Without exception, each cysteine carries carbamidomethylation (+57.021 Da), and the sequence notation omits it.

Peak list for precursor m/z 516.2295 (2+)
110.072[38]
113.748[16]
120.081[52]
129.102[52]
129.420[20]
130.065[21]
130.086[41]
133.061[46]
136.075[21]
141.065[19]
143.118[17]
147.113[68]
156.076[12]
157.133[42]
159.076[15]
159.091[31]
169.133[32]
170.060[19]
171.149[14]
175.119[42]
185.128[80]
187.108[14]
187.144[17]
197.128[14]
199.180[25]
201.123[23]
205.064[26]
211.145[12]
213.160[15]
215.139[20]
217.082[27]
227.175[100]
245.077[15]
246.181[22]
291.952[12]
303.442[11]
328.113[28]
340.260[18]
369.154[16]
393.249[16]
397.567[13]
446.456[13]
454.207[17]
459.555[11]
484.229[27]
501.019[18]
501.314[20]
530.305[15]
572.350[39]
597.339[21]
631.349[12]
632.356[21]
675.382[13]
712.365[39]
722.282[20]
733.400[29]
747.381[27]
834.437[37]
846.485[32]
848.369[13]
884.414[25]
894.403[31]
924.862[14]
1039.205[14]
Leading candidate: M(ox)GDDGFFVK
ID confidence: secure
Modified residues: oxidation on M1 | Formula: C46H66N10O15S | Explained intensity: 26% | Bonds covered: 7 of 8 | Source protein: Phosphoenolpyruvate carboxykinase [GTP] (pckG, P9WIH3) | Location: 170-178 | Protein's organism: Mycobacterium tuberculosis
Peak assignments:
y1 147.113
imm F 120.081
y1-H2O 129.102
y1-NH3 130.086
y6 712.365
p-CH4SO(2+) 484.229
b2 205.064
y8 884.414
y2 246.181
y5 597.339
b7-CH4SO 722.282
b2-CH4SO 141.065
y3 393.249

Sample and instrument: Organisms in this study: Homo sapiens and Mycobacterium tuberculosis H37Rv. Sample conditions: material: exhaled breath condensate; extract: total protein, trypsin digest. Proteolysis was carried out with trypsin. The mass spectrometer was Q Exactive HF-X.